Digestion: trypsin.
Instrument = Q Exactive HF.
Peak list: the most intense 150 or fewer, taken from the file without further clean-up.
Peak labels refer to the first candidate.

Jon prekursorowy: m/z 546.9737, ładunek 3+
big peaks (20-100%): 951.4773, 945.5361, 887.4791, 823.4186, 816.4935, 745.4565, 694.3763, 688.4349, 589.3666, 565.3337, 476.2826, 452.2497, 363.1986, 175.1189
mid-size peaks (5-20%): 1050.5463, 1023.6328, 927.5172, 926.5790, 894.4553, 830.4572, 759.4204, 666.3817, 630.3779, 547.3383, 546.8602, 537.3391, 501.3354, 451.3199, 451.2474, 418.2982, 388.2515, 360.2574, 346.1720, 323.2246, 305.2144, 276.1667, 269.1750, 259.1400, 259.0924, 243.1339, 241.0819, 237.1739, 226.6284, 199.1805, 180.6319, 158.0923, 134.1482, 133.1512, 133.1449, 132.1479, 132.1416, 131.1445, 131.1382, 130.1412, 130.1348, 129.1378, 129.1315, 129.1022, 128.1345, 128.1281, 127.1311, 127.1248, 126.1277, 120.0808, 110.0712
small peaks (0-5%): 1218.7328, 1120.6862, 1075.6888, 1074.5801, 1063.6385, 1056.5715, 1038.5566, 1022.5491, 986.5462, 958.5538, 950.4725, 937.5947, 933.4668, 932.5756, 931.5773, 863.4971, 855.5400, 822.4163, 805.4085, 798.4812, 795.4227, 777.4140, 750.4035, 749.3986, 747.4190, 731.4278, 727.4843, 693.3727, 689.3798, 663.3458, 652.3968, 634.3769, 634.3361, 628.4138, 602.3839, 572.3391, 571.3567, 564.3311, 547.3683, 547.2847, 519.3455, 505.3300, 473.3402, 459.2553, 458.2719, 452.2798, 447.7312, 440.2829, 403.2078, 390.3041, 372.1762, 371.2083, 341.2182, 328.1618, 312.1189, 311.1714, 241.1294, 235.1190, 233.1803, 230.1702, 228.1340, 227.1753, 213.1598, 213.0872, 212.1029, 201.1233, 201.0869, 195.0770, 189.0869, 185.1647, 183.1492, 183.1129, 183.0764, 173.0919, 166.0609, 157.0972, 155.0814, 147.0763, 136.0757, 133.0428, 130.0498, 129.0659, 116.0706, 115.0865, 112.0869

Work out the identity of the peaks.
mz,ion
175.1189,y1
276.1667,y2
363.1986,y3
476.2826,y4
589.3666,y5
688.4349,y6
745.4565,y7
816.4935,y8
945.5361,y9
1074.5801,y10
452.2497,b1
565.3337,b2
694.3763,b3
823.4186,b4
894.4553,b5
951.4773,b6
1050.5463,b7
158.0923,y1-17
259.1400,y2-17
346.1720,y3-17
458.2719,y4-18
459.2553,y4-17
571.3567,y5-18
572.3391,y5-17
798.4812,y8-18
927.5172,y9-18
1056.5715,y10-18
501.3354,b2-64
630.3779,b3-64
759.4204,b4-64
805.4085,b4-18
830.4572,b5-64
887.4791,b6-64
933.4668,b6-18
986.5462,b7-64
537.3391,a2
666.3817,a3
795.4227,a4
1022.5491,a7
129.0659,internal AG
129.1022,internal GV-28
157.0972,internal GV
173.0919,internal EA-28
183.0764,internal EA-18
183.1129,internal IS-18
185.1647,internal VI-28
189.0869,internal ST
199.1805,internal II-28
201.0869,internal EA
201.1233,internal IS
213.1598,internal VI
227.1753,internal II
228.1340,internal AGV
241.0819,internal EE-18
243.1339,internal IE
259.0924,internal EE
341.2182,internal AGVI
372.1762,internal IEE
112.0869,Imm-R-17
305.2144,cleaved tag
126.1277,reporter ion
127.1248,reporter ion
127.1311,reporter ion
128.1281,reporter ion
128.1345,reporter ion
129.1315,reporter ion
129.1378,reporter ion
130.1348,reporter ion
130.1412,reporter ion
131.1382,reporter ion
131.1445,reporter ion
132.1416,reporter ion
132.1479,reporter ion
133.1449,reporter ion
133.1512,reporter ion
134.1482,reporter ion

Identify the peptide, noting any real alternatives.
(+304.21)-M(+15.99)IEEAGVIISTR
Chance of being right: 0.99

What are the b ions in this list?
b1, b2, b3, b4, b5, b6 and b7.

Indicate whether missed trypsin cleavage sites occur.
No.

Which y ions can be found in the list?
y1, y2, y3, y4, y5, y6, y7, y8, y9 and y10.